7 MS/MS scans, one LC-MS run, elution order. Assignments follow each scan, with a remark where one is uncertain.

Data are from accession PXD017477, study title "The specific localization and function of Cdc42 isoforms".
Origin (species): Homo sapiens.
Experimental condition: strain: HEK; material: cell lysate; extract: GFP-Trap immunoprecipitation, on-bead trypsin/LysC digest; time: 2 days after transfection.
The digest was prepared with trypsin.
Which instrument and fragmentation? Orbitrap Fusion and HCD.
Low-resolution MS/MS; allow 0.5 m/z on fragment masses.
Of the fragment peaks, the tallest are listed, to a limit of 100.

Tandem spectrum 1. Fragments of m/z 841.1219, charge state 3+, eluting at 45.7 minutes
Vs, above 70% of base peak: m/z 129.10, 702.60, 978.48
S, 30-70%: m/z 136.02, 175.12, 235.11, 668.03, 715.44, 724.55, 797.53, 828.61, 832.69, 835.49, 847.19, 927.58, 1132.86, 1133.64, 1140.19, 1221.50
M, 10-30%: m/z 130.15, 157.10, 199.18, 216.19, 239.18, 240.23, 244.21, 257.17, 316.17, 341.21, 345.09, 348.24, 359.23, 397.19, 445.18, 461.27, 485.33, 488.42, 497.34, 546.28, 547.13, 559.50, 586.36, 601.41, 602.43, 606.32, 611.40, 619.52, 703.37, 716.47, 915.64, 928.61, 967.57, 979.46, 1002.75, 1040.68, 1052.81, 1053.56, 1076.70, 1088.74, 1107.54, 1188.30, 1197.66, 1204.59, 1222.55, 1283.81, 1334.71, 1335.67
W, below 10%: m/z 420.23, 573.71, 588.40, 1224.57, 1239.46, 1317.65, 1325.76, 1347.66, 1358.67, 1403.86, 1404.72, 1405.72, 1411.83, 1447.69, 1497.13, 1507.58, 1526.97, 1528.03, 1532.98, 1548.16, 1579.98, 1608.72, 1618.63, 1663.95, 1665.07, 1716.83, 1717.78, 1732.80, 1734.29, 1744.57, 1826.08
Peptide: KQLEETQHDKDQLVLNIEALR with an M+1 precursor
Assignment confidence: 99%
Elemental formula: C108H182N32O37; Matched intensity: 37%; Residues whose order the peaks leave open: K1-Q2, L3-Q7, D11-Q12, A19-L20
Annotated peaks: 129.10 is b2 2+, 157.10 is y1-H2O, 175.12 is y1, 239.18 is b2-H2O, 240.23 is b2-NH3, 257.17 is b2, 341.21 is y3-H2O, 359.23 is y3, 488.42 is y4, 601.41 is y5, 619.52 is b10 2+, 668.03 is b11-H2O 2+, 715.44 is y6, 797.53 is b13 2+, 828.61 is y7, 832.69 is y14 2+, 847.19 is b14 2+, 927.58 is y8, 928.61 is y8 13C, 1002.75 is y17-H2O 2+, 1040.68 is y9, 1132.86 is y19 2+, 1283.81 is y11, 1411.83 is y12, 1526.97 is y13, 1528.03 is y13 13C, 1663.95 is y14, 1665.07 is y14 13C

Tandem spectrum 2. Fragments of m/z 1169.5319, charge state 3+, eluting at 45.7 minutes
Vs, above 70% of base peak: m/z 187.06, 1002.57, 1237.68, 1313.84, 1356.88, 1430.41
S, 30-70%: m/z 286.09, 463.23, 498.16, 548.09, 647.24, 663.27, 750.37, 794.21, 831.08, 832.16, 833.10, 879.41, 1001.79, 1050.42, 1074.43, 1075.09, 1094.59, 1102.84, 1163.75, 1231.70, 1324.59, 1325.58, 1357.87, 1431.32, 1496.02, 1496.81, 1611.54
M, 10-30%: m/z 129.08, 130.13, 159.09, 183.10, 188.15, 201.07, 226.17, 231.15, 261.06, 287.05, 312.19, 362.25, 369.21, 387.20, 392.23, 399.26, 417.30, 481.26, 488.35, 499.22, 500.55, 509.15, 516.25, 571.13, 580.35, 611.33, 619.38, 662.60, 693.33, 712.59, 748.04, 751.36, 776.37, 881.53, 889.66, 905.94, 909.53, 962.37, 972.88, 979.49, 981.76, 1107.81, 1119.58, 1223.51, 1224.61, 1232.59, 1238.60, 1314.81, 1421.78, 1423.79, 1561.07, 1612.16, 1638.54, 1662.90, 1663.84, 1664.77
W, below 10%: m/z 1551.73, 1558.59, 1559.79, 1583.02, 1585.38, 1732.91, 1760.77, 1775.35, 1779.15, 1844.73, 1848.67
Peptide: GEVTEMFSYEESNPKDPAAVTESKEGTEASASK with an M+1 precursor
Assignment confidence: 50%
Also possible: GEVTEMFSYEESN(deam)PKDPAAVTESKEGTEASASK (prob. 25%)
Annotated peaks (top candidate): 129.08 is y1-H2O, 159.09 is a2, 187.06 is b2, 286.09 is b3, 369.21 is b4-H2O, 387.20 is b4, 392.23 is y4, 463.23 is y5, 516.25 is b5, 647.24 is b6, 693.33 is y7, 712.59 is y14 2+, 748.04 is y15 2+, 750.37 is y8, 751.36 is y8 13C, 776.37 is b7-H2O, 794.21 is b7, 832.16 is y17 2+, 879.41 is y9, 889.66 is y18 2+, 962.37 is b17-NH3 2+ or b17-H2O 2+, 1001.79 is y20 2+, 1074.43 is y30 3+, 1094.59 is y11, 1102.84 is y22 2+, 1223.51 is y12, 1224.61 is y12 13C, 1231.70 is y24 2+, 1324.59 is y13, 1356.88 is y26 2+, 1423.79 is y14, 1430.41 is y27 2+, 1496.02 is y28 2+, 1662.90 is y17, 1663.84 is y17 13C, 1760.77 is y18-NH3

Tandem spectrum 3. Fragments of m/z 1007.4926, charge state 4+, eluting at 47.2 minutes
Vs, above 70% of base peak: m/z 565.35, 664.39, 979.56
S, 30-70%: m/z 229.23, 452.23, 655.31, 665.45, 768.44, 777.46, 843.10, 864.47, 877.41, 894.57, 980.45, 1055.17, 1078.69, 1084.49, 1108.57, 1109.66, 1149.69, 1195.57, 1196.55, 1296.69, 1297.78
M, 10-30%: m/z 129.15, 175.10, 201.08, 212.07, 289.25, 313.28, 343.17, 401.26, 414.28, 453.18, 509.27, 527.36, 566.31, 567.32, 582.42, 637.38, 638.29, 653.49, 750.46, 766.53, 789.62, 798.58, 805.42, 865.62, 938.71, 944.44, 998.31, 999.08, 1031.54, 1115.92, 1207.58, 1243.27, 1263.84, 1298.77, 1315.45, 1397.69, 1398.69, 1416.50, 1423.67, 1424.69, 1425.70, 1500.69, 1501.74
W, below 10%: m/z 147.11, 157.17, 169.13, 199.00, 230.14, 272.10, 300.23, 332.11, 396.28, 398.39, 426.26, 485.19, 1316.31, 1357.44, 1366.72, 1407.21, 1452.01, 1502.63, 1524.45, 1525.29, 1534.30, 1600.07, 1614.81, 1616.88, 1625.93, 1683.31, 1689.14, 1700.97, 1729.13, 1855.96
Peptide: VEATKNETSAPFKERPTPSLNN[+0.9840]NCTTSEDSLVLYNR
Assignment confidence: 25%
Also possible: VEATKNETSAPFKERPTPSLNNNCTTSEDSLVLYNR with an M+1 precursor (prob. 20%); VEATKNETSAPFKER[+0.9840]PTPSLNNNCTTSEDSLVLYNR (prob. 15%); VEATKNETSAPFKERPTPSLNNN[+0.9840]CTTSEDSLVLYNR (prob. 10%)
Annotated peaks (top candidate): 157.17 is y1-H2O, 175.10 is y1, 201.08 is a2 or b4 2+, 229.23 is b2, 272.10 is y2-NH3 or a3, 289.25 is y2, 300.23 is b3, 401.26 is b4, 452.23 is y3, 453.18 is y3 13C, 565.35 is y4, 566.31 is y4 13C, 638.29 is b12 2+, 664.39 is y5, 665.45 is y5 13C, 777.46 is y6, 805.42 is b22 3+, 843.10 is b23 3+, 864.47 is y7, 865.62 is y7 13C, 877.41 is b24 3+, 979.56 is y8, 980.45 is y8 13C, 1031.54 is b10, 1055.17 is b29 3+, 1084.49 is b30 3+, 1108.57 is y9, 1109.66 is y9 13C, 1149.69 is b21 2+, 1195.57 is y10, 1196.55 is y10 13C, 1207.58 is b22 2+, 1243.27 is y33 3+, 1296.69 is y11, 1315.45 is b24 2+, 1397.69 is y12, 1398.69 is y12 13C, 1416.50 is b26 2+, 1500.69 is y13, 1501.74 is y13 13C, 1534.30 is y27 2+, 1614.81 is y14, 1616.88 is b30-H2O 2+, 1625.93 is b30 2+

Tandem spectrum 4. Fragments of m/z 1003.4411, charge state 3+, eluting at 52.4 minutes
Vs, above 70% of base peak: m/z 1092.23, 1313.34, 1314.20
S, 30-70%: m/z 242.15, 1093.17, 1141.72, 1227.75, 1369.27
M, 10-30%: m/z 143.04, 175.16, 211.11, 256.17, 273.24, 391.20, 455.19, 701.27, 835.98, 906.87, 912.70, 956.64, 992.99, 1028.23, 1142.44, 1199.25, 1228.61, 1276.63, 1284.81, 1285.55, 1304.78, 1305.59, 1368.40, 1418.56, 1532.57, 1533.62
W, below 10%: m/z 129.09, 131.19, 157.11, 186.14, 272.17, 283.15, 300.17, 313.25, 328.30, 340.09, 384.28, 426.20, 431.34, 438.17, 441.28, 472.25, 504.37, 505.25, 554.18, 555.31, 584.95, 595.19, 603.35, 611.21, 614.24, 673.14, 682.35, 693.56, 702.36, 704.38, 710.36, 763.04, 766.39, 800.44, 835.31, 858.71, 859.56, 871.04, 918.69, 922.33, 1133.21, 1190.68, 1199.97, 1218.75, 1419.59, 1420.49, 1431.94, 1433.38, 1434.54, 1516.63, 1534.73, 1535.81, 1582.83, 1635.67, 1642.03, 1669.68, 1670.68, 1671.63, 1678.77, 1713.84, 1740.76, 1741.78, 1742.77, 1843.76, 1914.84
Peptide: AAIQGNGDVGAAAATAHNGFSCSNCS[-18.0106]M[+15.9949]LSER
Assignment confidence: 30%
Also possible: AAIQGNGDVGAAAATAHNGFSCS[-18.0106]NCSM[+15.9949]LSER (prob. 5%)
Annotated peaks (top candidate): 143.04 is b2, 157.11 is y1-H2O, 175.16 is y1, 256.17 is b3, 384.28 is b4, 391.20 is y3, 441.28 is b5, 504.37 is y4, 835.31 is y15 2+, 871.04 is y16 2+, 918.69 is y28 3+, 1028.23 is y20 2+, 1092.23 is y22 2+, 1141.72 is y23 2+, 1199.25 is y24 2+, 1218.75 is y25-H2O 2+, 1227.75 is y25 2+, 1284.81 is y26 2+, 1313.34 is y27 2+, 1418.56 is y13, 1419.59 is y13 13C, 1532.57 is y14, 1669.68 is y15, 1670.68 is y15 13C, 1740.76 is y16, 1741.78 is y16 13C

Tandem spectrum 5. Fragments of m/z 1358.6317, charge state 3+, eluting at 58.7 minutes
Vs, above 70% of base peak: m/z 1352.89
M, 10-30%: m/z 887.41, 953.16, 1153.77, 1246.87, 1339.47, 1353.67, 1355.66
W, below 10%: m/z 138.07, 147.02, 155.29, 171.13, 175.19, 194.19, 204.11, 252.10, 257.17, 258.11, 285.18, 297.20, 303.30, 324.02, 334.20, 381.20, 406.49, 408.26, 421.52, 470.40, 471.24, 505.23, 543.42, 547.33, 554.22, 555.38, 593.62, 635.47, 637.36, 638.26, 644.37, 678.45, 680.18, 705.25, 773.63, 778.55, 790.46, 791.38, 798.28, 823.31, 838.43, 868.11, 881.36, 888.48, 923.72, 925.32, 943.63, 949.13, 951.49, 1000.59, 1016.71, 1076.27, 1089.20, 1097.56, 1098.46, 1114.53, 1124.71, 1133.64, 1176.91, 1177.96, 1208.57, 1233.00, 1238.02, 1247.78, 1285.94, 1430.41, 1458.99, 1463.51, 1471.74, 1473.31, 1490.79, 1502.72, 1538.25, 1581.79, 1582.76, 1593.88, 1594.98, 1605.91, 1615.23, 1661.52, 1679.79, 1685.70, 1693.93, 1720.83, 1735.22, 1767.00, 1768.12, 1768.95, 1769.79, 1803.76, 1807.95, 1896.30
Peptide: EPAQQGPTPSRVELDDSDVFHGEPEPEELPGGTGSQQR with an M+1 precursor
Assignment confidence: 90%
Elemental formula: C171H262N50O66; Matched intensity: 28%; Residues whose order the peaks leave open: E1-Q5, G6-L14, D15-S17, D18-H21, G22-E23, P24-E25, P26-E28, G31-Q36
Annotated peaks: 175.19 is y1, 303.30 is y2, 408.26 is b4-H2O, 554.22 is b5, 678.45 is y13 2+, 790.46 is y8, 887.41 is y9, 953.16 is y18 2+ or b18-H2O 2+, 1000.59 is y10, 1133.64 is y21 2+, 1153.77 is b21 2+, 1238.02 is b23-H2O 2+ or b23-NH3 2+, 1246.87 is b23 2+, 1339.47 is y25-H2O 2+, 1355.66 is y13, 1490.79 is b14, 1581.79 is y15, 1582.76 is y15 13C, 1593.88 is b29 2+

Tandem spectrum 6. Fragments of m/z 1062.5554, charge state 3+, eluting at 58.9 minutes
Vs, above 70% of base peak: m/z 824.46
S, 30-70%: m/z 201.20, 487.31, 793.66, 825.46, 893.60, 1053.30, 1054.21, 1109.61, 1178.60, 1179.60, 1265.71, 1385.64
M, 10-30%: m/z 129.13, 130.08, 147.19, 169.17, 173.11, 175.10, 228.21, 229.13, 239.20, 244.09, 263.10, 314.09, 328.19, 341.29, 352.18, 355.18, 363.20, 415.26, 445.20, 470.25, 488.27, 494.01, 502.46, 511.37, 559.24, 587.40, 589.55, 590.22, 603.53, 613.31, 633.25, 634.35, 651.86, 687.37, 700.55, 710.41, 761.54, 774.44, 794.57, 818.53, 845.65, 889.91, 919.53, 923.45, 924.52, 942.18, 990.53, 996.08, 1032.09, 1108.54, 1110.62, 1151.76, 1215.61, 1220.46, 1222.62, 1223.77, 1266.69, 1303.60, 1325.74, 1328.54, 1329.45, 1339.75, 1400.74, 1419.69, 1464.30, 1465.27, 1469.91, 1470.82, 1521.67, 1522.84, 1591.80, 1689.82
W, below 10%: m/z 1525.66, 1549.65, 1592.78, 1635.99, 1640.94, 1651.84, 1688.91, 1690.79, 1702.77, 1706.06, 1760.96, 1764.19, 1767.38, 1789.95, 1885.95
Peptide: LMSLLTSPHQPPPPPPASASPSAVPNGPQSPK with an M+1 precursor
Assignment confidence: 99%
Elemental formula: C142H226N38O43S; Matched intensity: 36%; Residues whose order the peaks leave open: L1-M2, S3-L4, L5-S7, P8-Q10, P16-A19, P21-A23, P25-N26, G27-S30
Annotated peaks: 129.13 is y1-H2O, 130.08 is y1-NH3, 147.19 is y1, 244.09 is y2, 314.09 is b3-H2O or y3-NH3, 445.20 is b4, 603.53 is b11 2+, 613.31 is y6, 651.86 is b12 2+, 700.55 is b13 2+, 710.41 is y7-NH3, 824.46 is y8, 825.46 is y8 13C, 893.60 is y19 2+, 923.45 is y9, 942.18 is y20 2+, 990.53 is y21 2+, 1108.54 is b10, 1178.60 is y12, 1179.60 is y12 13C, 1220.46 is y25 2+, 1265.71 is y13, 1266.69 is y13 13C, 1470.82 is y30 2+, 1591.80 is y17, 1592.78 is y17 13C, 1688.91 is y18

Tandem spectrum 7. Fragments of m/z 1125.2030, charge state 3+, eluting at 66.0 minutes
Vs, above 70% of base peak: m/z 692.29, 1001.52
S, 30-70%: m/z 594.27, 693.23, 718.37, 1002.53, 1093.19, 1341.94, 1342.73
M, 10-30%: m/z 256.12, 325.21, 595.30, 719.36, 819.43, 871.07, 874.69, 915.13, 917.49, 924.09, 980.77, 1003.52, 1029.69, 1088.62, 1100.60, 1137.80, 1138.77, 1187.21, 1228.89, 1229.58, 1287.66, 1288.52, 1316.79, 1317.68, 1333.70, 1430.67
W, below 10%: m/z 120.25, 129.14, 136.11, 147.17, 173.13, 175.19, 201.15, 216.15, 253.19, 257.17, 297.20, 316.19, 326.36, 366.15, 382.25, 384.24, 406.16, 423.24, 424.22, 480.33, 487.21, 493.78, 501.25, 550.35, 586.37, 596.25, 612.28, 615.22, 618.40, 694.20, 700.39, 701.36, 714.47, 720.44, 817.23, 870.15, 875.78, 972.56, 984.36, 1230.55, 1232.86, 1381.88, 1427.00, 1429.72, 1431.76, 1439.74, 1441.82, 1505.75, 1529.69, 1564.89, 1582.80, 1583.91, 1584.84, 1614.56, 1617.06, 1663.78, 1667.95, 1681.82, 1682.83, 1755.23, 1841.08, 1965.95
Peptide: RVS[+79.9663]GPDPKPGSNCSPAQSVLSEVPSVPTNGMAK
Assignment confidence: 85%
Annotated peaks: 147.17 is y1, 175.19 is y3 2+, 201.15 is y2-NH3, 256.12 is b2, 325.21 is b3-H3PO4, 382.25 is b4-H3PO4, 423.24 is b3, 480.33 is b4, 487.21 is b10-H3PO4 2+, 501.25 is y10 2+, 594.27 is b6-H3PO4, 595.30 is b6-H3PO4 13C, 692.29 is b6, 693.23 is b6 13C, 700.39 is y7-H2O, 701.36 is y7-NH3, 718.37 is y7, 719.36 is y7 13C, 819.43 is b8-H3PO4, 871.07 is b17-H2O 2+, 874.69 is b18-H3PO4 2+, 917.49 is b8, 924.09 is b19-H3PO4 2+, 980.77 is b20-H3PO4 2+, 1001.52 is y10, 1002.53 is y10 13C, 1029.69 is b20 2+, 1088.62 is b22-H3PO4 2+, 1100.60 is y11, 1137.80 is b22 2+, 1187.21 is b23 2+, 1228.89 is y25 2+, 1316.79 is y13, 1317.68 is y13 13C, 1341.94 is y27 2+, 1429.72 is y14, 1529.69 is b31-H3PO4 2+, 1614.56 is b32 2+